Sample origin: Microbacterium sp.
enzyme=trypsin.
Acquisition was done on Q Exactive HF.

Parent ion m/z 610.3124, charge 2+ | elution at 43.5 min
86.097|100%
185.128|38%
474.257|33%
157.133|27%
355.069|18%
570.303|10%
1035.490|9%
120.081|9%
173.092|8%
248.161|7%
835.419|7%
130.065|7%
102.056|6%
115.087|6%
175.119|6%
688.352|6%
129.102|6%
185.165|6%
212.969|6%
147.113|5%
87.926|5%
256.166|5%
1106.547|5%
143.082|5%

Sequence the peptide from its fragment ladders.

In neutral form, the 2+ precursor at m/z 610.3124 has a mass of 1218.610 Da.

From a start of water plus a proton (19.018), the y ions read from the C-terminal end:
y1 147.113: +128.095 = K
y2 248.161: +101.048 = T
y4 474.257: +226.096 = a gap that may be E + P (this step gives no order)
y6 688.352: +214.095 = a gap that may be D + V (this step gives no order)
y7 835.419: +147.067 = F
y? 1106.547: +271.128 = a gap that may be D + R (this step gives no order)
The whole peptide (MH+) lies 113.07 above the last y ion, matching L/I

b series, read from the N-terminus, beginning at a proton (1.007):
b2 185.128: +184.121 = a gap that may be A + L/I (this step gives no order)
b3 256.166: +71.038 = A

Across the two ladders, b 185.128 to the complement of y 1106.547: 71.05 = A
Across the two ladders, b 256.166 to the complement of y 835.419: 129.04 = E

Putting the steps together: LAAEF[214.095 Da][226.096 Da]TK. This is not a full sequence. L is written for L/I.

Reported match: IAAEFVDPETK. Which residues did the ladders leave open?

214.095 Da is VD, whose residues add up to 214.095.
226.096 Da is PE, whose residues add up to 226.095.
Calculated mass 1218.613 Da; observed 1218.610 Da.

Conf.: confident, 99%
Peak assignments: 86.097 immonium L/I, 102.056 immonium E, 115.087 int. AA-CO, 120.081 immonium F, 129.102 y1-H2O, 143.082 int. AA, 147.113 y1, 157.133 a2, 185.128 b2, 248.161 y2, 256.166 b3, 474.257 y4, 688.352 y6, 835.419 y7, 1106.547 y10